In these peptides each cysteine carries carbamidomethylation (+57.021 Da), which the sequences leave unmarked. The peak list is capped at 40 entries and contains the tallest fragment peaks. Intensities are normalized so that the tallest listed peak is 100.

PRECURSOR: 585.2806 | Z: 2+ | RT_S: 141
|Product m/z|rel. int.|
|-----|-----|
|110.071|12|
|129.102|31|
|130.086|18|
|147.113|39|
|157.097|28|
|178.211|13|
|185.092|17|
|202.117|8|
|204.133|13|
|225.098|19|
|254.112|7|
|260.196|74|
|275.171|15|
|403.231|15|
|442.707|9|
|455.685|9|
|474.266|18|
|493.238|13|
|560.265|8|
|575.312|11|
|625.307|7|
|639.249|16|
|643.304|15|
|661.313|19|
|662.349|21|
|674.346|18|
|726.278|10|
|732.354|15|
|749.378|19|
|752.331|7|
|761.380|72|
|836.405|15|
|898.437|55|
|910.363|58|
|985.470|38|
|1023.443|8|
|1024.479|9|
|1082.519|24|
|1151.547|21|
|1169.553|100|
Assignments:
m/z 110.07: imm. H
m/z 129.10: y1-H2O
m/z 130.09: y1-NH3
m/z 147.11: y1
m/z 157.10: a2
m/z 185.09: b2
m/z 225.10: internal SH
m/z 254.11: b3-H2O
m/z 260.20: y2
m/z 455.69: b10++
m/z 493.24: y10++
m/z 674.35: y7
m/z 761.38: y8
m/z 898.44: y9
m/z 910.36: b10
m/z 985.47: y10
m/z 1023.44: b11
m/z 1082.52: y11
m/z 1169.55: p
Best hit: SPSHSGNAGDLK
ID confidence: 99%
Mods: none
Mass error: -0.5 ppm
Share of listed intensity explained: 69%
Backbone bonds with an ion: 7 of 11
Order not fixed by the main ion series: G6-D10
Probable second peptide in the scan: KEGTGSTATSSSSTAGAAGK, charge 3, m/z 585.95; its peaks: y2 204.13, y3 275.17, y5 403.23, y6 474.27, b6 560.27, y7 575.31, b7 661.31, y8 662.35, b8 732.35, y9 749.38, y10 836.41

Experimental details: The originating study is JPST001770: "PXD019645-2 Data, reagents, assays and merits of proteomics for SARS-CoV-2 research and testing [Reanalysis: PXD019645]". Peptides were produced with trypsin as the protease. The instrument was Orbitrap Fusion Lumos.